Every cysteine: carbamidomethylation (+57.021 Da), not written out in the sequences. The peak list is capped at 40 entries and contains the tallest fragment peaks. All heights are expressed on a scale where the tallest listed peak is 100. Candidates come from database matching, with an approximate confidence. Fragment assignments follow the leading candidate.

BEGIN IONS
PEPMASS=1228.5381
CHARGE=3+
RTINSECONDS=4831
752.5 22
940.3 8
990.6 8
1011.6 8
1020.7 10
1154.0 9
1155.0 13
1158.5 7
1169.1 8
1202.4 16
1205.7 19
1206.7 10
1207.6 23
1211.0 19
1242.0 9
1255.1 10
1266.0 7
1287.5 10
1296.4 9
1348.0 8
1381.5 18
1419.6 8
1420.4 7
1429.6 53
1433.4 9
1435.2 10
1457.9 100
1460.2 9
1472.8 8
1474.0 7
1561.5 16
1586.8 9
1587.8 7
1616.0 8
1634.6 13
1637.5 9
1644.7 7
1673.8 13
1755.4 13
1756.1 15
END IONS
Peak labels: y8 990.6, y12 1472.8, y14 +GG 1586.8, y15 +S 1673.8, y19++ 1020.7, y22++ +PP[Oxidation]G 1154.0, y25++ +PP[Oxidation]G 1287.5, y29++ 1457.9, y33++ 1634.6, b14 1207.6, b19 1644.7, b30++ 1348.0, b37++ 1755.4, y19-H2O++ 1011.6, b9-H2O 752.5
Possible identities: {"GSQGSQGPAGP[Oxidation]P[Oxidation]GPP[Oxidation]GPP[Oxidation]GPP[Oxidation]GVSGGGYDFGFEGDFYR": 0.20, "GSQGSQGP[Oxidation]AGPP[Oxidation]GPP[Oxidation]GPP[Oxidation]GPP[Oxidation]GVSGGGYDFGFEGDFYR": 0.05}
The peaks do not settle the modification site.
Neutral mass: 3682.592 Da

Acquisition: Material from Mus musculus was analysed. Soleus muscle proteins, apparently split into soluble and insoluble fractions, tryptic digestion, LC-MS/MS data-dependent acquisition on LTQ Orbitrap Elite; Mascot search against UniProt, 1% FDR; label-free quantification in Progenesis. enzyme=trypsin. Acquired on LTQ Orbitrap Elite. MS2 resolution: low (0.5 m/z tolerance).